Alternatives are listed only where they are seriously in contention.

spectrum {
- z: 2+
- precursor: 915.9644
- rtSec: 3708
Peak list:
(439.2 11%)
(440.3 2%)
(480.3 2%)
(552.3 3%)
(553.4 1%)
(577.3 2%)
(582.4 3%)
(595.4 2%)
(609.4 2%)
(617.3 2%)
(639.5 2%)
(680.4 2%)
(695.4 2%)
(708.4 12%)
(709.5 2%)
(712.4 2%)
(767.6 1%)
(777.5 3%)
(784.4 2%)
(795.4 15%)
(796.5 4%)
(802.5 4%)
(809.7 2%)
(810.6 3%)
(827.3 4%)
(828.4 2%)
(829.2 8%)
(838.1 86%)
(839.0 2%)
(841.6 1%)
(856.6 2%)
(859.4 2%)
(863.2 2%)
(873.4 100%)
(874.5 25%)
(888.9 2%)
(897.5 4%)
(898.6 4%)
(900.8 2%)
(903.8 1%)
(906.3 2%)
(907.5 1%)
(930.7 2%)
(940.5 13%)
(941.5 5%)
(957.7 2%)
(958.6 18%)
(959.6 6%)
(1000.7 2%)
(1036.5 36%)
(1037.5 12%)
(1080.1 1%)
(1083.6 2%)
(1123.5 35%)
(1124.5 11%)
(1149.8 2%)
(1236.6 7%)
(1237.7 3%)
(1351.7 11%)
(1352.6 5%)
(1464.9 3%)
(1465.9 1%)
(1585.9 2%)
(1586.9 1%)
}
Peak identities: 873.4 y(8); 1036.5 y(9); 1123.5 y(10); 1236.6 y(11); 1351.7 y(12); 1464.9 y(13); 838.1 y(15)(2+); 595.4 b(6); 708.4 b(7); 795.4 b(8); 958.6 b(9); 777.5 b(8)-H2O; 940.5 b(9)-H2O; 680.4 a(7); 709.5 b(7) 13C; 796.5 b(8) 13C; 874.5 y(8) 13C; 959.6 b(9) 13C; 1037.5 y(9) 13C; 1124.5 y(10) 13C; 1237.7 y(11) 13C; 1352.6 y(12) 13C; 1465.9 y(13) 13C
Best match: GVPILDLSYPTNDAEAR [99%]
Modified residues: none
Elemental formula: C80H127N21O28
Calculated mass: 1829.9159 Da
Intensity explained: 80%
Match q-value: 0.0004
Precursor neutral mass: 1829.914 Da

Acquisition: Digestion of the proteins employed trypsin. The instrument in this experiment was LTQ Orbitrap Velos; ions were fragmented by CID. Fragments were measured at unit resolution, so match them within 0.5 m/z.